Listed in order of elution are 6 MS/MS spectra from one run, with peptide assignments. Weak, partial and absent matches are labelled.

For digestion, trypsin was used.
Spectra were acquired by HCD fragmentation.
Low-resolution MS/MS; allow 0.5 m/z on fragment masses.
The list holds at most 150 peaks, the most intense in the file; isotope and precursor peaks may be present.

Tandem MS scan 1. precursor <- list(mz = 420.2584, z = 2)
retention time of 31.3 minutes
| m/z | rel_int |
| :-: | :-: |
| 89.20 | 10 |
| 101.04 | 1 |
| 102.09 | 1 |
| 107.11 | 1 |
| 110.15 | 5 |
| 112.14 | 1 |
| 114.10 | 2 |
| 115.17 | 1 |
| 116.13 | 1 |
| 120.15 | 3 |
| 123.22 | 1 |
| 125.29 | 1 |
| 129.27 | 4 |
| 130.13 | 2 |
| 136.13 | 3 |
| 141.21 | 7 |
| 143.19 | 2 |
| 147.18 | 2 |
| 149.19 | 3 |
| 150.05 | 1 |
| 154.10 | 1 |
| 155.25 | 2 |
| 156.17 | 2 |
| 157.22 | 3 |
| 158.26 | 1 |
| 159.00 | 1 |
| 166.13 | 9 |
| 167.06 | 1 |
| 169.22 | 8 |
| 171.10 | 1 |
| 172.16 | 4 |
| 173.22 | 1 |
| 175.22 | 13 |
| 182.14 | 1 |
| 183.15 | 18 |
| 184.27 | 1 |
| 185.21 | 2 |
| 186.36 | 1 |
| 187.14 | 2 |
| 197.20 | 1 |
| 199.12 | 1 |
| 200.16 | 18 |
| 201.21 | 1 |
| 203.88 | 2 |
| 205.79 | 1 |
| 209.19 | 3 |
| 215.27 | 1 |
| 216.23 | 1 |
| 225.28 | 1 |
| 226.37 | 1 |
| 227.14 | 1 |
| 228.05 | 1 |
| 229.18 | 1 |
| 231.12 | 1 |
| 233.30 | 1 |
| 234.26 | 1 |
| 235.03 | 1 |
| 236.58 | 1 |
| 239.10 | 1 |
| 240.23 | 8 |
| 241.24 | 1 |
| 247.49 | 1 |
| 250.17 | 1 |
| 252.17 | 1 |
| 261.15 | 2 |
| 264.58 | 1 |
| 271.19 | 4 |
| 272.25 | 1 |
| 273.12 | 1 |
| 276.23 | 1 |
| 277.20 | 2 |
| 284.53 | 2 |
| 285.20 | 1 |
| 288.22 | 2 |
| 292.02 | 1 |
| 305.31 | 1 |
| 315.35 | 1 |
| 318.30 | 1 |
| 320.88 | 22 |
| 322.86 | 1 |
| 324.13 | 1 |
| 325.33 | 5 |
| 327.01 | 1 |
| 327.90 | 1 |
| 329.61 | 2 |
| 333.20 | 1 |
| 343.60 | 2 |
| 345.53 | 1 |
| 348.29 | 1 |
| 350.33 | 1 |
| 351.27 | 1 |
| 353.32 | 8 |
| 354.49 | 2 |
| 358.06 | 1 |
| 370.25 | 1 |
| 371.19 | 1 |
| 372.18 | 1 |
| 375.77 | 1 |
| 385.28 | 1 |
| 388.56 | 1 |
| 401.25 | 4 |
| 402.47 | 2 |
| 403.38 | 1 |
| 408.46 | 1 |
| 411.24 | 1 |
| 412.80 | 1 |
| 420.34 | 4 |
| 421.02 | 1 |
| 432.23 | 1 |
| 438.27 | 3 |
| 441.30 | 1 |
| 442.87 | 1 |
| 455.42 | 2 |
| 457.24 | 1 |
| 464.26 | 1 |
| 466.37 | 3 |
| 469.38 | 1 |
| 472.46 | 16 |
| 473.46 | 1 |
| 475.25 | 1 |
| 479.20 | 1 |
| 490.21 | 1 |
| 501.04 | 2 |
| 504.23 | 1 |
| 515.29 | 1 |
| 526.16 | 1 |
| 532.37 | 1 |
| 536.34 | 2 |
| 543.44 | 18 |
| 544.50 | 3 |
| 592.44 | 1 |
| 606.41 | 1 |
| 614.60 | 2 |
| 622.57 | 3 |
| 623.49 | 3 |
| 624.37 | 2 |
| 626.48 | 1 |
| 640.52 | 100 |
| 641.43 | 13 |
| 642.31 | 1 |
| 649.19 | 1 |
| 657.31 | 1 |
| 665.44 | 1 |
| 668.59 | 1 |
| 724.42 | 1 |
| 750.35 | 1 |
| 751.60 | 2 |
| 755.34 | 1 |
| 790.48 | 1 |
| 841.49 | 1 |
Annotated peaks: y1-H2O at 157.22, a2 at 172.16, y1 at 175.22, b2-NH3 at 183.15, b2 at 200.16, y2-NH3 at 271.19, y2 at 288.22, y6++ at 320.88, y3 at 401.25, y4-NH3 at 455.42, y4 at 472.46, y4 M+1 at 473.46, y5 at 543.44, y5 M+1 at 544.50, y6-H2O at 622.57, y6 at 640.52, y6 M+1 at 641.43, y7-NH3 at 751.60
Suggested sequence: AQPAAIIR (prob. 0.95)
Chemical formula: C37H66N12O10
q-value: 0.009

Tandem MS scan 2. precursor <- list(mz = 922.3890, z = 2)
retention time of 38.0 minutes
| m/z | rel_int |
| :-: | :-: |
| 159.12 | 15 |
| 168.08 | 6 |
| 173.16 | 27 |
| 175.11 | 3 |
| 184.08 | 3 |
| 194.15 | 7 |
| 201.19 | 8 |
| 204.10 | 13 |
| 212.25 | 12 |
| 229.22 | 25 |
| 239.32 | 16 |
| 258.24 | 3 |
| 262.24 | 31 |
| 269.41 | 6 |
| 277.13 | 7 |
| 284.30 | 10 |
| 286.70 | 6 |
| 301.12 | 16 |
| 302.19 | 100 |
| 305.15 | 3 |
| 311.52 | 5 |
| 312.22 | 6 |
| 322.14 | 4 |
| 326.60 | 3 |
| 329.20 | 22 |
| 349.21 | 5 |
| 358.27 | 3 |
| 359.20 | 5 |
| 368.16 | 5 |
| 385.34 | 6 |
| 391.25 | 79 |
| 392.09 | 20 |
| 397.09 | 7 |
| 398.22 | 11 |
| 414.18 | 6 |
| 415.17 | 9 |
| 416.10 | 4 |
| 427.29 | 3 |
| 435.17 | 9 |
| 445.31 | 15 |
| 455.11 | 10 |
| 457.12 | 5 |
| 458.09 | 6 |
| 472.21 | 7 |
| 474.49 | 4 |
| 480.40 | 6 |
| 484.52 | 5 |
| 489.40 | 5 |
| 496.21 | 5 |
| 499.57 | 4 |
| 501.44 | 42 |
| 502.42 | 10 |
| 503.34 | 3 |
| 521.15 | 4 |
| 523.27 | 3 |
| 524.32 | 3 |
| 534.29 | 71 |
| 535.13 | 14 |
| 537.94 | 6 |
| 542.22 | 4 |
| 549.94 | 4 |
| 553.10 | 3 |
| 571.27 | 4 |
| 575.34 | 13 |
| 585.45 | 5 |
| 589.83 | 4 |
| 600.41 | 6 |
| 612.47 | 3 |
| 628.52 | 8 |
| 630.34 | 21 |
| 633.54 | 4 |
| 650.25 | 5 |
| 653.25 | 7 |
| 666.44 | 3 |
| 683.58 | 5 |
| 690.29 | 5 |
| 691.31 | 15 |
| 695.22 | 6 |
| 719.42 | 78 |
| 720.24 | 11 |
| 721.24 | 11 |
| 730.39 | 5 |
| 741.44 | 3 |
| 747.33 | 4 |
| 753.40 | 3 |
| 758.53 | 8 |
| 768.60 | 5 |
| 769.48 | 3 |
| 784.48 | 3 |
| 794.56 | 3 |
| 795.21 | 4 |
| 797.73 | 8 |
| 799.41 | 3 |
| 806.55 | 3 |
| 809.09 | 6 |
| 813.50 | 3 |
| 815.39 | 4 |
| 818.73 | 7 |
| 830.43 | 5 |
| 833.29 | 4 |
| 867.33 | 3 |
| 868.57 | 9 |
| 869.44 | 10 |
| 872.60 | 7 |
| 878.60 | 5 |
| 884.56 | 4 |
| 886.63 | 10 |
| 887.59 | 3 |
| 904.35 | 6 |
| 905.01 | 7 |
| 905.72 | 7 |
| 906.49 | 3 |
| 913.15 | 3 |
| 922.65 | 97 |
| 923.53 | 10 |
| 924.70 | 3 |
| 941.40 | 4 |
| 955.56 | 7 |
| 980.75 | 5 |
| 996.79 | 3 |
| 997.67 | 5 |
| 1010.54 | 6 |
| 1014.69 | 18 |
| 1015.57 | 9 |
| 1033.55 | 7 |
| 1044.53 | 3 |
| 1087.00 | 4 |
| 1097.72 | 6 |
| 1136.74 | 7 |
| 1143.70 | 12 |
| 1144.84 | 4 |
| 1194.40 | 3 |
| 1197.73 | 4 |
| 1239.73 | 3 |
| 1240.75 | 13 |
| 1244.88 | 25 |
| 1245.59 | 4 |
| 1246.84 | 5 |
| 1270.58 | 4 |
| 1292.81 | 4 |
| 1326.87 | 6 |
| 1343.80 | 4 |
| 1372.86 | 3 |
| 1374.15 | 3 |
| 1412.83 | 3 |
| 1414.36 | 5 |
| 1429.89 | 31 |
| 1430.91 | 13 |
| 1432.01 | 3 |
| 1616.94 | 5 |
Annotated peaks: no assignments
Suggested sequence: none found

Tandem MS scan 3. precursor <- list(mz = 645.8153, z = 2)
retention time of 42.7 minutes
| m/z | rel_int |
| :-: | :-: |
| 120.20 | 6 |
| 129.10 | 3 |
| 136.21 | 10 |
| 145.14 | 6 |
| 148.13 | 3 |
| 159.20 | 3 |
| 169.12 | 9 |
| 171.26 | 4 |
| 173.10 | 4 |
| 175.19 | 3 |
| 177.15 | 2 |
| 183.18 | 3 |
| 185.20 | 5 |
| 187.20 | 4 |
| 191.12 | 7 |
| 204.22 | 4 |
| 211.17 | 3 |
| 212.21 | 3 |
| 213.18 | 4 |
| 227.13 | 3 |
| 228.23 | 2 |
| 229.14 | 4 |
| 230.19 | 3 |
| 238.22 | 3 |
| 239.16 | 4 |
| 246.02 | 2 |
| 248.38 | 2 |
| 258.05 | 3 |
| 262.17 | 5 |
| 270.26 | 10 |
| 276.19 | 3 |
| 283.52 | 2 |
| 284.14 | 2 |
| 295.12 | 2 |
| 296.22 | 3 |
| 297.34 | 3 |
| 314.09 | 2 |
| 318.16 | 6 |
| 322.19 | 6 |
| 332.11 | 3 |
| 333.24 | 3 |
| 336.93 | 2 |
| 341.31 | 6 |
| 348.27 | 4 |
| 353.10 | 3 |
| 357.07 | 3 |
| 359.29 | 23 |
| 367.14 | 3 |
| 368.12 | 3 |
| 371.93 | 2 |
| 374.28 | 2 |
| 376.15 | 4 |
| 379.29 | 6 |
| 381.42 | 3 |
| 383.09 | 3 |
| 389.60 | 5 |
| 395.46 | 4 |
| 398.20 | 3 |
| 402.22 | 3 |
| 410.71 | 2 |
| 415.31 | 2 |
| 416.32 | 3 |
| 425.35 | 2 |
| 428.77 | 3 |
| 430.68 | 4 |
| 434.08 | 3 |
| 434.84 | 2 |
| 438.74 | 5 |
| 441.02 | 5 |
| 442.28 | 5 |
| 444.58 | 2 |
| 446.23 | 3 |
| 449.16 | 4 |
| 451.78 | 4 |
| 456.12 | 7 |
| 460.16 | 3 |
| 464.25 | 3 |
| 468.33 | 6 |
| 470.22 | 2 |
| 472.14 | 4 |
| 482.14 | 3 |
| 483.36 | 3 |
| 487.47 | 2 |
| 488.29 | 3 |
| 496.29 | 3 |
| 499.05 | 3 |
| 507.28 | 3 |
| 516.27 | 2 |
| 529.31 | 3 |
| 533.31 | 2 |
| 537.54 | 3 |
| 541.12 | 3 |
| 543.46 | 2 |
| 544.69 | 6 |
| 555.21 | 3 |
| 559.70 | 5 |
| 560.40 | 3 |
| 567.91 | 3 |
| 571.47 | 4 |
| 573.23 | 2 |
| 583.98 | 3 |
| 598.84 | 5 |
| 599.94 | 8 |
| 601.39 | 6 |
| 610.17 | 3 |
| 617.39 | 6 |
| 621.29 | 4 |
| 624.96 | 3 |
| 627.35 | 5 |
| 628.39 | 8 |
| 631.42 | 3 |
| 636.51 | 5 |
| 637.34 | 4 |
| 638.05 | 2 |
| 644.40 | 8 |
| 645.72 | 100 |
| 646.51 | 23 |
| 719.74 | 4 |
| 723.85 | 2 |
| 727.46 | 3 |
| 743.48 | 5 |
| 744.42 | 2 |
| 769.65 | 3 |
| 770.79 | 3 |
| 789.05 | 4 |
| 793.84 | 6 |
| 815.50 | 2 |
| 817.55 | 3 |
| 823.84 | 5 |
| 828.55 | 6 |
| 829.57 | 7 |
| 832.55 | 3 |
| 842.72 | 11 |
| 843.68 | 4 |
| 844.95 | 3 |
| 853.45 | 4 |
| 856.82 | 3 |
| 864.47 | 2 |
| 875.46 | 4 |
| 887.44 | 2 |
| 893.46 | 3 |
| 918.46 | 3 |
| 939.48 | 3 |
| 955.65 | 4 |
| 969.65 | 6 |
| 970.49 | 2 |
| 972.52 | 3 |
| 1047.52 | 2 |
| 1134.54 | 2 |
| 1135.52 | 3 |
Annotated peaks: no assignments
Suggested sequence: unidentified

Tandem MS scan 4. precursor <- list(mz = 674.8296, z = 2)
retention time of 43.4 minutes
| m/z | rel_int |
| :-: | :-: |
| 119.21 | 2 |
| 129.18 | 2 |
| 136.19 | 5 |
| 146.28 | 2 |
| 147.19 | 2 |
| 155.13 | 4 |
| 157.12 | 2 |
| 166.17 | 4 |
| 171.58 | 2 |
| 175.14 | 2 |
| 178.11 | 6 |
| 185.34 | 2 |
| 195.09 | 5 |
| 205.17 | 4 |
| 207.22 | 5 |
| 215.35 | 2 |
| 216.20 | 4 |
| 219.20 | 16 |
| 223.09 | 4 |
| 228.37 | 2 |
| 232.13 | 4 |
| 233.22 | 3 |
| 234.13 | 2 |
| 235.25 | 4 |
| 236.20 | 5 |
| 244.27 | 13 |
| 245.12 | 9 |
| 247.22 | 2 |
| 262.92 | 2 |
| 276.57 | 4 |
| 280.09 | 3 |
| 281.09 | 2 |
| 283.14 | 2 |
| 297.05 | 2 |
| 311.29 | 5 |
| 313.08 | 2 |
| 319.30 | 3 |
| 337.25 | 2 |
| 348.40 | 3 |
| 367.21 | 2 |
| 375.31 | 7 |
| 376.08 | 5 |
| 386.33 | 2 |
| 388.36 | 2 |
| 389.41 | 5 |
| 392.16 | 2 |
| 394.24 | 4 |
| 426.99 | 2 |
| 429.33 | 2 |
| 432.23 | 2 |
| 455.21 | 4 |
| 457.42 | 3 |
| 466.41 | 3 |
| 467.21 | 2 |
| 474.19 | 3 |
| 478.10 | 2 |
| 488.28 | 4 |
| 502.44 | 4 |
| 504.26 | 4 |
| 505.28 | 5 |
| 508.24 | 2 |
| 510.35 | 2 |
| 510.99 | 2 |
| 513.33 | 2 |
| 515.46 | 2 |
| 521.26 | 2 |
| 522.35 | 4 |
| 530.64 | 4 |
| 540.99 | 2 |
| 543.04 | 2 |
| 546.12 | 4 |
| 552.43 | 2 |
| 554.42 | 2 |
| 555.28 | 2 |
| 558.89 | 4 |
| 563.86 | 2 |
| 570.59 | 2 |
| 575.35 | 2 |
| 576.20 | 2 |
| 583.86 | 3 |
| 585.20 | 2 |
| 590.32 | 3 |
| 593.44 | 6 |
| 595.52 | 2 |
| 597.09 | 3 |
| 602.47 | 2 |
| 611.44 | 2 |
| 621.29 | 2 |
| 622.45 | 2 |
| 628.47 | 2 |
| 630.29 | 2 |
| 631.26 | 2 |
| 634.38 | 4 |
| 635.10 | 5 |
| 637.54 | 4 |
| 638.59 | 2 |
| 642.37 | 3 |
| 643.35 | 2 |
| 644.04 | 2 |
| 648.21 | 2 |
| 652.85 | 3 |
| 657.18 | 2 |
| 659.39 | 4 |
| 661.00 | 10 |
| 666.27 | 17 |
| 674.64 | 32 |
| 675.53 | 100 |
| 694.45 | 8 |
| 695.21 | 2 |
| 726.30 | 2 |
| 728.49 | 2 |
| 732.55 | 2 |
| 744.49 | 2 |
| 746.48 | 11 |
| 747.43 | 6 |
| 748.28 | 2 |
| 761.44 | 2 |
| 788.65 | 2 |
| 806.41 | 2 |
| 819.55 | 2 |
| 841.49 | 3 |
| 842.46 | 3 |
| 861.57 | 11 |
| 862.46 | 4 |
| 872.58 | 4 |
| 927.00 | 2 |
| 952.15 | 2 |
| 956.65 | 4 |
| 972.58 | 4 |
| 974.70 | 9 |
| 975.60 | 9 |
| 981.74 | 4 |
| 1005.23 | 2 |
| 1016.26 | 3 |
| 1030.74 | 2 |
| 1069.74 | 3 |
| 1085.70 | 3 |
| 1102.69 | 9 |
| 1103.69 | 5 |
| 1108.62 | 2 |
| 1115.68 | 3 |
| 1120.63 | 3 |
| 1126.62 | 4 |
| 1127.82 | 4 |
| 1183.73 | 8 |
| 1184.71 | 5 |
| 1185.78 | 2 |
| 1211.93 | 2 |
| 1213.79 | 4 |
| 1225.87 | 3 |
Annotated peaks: y1 at 175.14, b2 at 219.20, b4 at 375.31, b5 at 488.28, b6 at 575.35, y7 at 659.39, precursor-H2O++ at 666.27, b8 at 819.55, y9 at 861.57, y9 M+1 at 862.46, y10 at 974.70
Suggested sequence: M(ox)AGVISDEAGGGIR (prob. 0.45)

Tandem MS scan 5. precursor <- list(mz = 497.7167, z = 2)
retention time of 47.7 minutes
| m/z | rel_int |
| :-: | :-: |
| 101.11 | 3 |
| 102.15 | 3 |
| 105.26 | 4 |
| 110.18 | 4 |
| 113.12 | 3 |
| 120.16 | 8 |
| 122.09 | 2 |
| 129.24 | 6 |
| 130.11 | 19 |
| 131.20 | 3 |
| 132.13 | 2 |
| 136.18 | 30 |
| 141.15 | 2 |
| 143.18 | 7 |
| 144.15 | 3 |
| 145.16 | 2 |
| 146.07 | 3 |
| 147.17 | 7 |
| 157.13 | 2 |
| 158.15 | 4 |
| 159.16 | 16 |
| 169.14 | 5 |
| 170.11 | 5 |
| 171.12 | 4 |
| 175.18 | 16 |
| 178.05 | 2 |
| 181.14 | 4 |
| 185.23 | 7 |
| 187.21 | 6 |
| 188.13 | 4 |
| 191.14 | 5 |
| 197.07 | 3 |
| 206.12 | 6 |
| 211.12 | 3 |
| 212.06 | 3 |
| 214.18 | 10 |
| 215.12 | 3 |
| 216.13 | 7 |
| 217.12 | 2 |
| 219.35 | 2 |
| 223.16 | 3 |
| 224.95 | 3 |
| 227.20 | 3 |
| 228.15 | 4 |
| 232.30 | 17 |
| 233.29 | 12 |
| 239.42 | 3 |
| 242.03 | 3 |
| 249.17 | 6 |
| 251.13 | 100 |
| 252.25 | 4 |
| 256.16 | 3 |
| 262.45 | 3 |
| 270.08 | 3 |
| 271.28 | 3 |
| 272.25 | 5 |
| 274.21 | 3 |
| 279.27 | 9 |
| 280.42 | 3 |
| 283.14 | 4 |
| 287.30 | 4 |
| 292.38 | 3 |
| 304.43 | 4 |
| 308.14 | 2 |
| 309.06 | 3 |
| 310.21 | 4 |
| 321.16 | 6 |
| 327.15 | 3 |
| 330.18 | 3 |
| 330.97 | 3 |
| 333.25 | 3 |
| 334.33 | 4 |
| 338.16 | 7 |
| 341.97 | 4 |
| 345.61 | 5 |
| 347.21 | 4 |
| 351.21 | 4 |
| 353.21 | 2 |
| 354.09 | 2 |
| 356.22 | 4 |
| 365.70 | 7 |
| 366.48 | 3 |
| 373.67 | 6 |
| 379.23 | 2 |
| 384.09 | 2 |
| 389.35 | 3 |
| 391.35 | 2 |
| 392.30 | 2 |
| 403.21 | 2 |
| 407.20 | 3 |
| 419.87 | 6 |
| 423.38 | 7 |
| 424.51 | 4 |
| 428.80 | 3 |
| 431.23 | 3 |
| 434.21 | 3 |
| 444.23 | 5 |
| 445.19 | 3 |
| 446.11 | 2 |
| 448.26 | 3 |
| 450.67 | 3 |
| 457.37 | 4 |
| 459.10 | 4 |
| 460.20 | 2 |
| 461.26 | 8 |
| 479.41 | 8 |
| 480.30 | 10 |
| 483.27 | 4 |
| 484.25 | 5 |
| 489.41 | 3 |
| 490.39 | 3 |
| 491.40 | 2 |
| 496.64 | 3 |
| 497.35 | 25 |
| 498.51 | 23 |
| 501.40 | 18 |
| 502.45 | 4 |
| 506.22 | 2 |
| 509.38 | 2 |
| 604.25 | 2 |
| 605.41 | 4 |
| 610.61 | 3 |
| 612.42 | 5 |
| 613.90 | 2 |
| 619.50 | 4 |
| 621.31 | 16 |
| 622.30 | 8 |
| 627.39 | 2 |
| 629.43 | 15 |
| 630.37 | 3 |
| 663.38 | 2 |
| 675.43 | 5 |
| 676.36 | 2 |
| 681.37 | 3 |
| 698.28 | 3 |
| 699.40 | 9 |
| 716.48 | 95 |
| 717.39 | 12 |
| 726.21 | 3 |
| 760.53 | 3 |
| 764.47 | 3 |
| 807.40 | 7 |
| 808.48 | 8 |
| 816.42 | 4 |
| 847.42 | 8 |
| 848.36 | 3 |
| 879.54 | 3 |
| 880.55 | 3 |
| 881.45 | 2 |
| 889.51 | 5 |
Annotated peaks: imm(Y) at 136.18, y1 at 175.18, a2 at 251.13, b2 at 279.27, y3 at 501.40, y3 M+1 at 502.45, y4 at 629.43, y4 M+1 at 630.37, y5-NH3 at 699.40, y5 at 716.48, y5 M+1 at 717.39, y6 at 879.54
Suggested sequence: DYSQYYR (prob. 0.80)

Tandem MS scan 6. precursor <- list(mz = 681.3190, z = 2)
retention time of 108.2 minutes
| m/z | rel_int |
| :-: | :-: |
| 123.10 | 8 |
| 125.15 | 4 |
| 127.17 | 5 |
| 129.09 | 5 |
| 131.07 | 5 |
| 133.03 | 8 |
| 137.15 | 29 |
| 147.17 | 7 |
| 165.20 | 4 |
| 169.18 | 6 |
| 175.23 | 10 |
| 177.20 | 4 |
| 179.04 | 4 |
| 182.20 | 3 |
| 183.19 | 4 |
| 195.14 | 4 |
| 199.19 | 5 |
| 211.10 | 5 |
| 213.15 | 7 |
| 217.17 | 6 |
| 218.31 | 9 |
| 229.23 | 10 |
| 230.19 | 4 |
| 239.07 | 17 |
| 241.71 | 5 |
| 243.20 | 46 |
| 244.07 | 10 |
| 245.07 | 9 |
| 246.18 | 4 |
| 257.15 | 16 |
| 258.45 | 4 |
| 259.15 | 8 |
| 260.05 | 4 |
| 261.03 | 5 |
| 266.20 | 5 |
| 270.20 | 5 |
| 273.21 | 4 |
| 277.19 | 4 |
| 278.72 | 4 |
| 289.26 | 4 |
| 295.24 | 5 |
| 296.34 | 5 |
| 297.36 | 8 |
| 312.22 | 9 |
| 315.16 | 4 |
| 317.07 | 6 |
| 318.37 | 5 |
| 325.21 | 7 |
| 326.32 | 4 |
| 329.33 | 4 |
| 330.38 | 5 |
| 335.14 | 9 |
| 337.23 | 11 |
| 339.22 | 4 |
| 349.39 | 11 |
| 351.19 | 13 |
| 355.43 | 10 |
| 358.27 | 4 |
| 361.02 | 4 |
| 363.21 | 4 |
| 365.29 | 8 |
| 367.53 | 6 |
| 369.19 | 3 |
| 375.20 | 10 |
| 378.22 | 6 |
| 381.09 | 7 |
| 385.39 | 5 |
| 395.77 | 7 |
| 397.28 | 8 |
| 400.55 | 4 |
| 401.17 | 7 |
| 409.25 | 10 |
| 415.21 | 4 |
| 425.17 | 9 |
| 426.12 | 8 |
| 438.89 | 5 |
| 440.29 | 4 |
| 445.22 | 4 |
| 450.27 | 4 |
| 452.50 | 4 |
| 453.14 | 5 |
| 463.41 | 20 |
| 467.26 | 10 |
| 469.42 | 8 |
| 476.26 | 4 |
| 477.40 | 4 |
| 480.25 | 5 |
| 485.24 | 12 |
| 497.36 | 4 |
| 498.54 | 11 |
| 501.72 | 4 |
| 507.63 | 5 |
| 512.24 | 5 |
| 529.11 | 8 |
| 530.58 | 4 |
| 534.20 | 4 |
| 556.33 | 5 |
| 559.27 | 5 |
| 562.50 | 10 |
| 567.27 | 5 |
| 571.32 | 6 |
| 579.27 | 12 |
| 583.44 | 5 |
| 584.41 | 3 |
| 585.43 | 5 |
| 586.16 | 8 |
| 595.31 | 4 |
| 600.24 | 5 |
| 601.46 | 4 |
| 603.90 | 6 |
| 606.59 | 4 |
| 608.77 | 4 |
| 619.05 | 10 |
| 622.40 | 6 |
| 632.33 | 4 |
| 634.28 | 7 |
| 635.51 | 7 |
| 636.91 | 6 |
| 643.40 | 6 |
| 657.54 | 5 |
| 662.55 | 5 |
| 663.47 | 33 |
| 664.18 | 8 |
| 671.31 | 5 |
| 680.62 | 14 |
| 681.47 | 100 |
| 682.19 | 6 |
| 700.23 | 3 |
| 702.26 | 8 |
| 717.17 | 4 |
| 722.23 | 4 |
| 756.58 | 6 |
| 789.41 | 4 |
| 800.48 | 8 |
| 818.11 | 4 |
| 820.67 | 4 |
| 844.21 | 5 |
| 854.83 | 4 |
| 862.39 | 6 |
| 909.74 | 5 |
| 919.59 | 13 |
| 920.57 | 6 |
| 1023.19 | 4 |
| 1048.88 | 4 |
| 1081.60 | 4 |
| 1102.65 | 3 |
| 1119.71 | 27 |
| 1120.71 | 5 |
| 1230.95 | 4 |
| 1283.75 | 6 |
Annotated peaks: no assignments
Suggested sequence: unknown